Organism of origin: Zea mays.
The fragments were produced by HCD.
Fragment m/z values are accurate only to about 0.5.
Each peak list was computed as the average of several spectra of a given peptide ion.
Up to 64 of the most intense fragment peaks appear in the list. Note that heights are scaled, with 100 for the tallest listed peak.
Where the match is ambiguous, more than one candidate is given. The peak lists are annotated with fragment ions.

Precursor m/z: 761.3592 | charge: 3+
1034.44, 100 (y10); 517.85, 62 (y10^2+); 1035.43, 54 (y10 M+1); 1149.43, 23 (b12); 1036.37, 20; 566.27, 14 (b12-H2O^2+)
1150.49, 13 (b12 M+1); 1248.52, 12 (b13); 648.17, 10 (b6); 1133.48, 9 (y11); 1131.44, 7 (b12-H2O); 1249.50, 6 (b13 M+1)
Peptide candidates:
#1 KDSSTESANGTAVPEDTAATTTK [60%]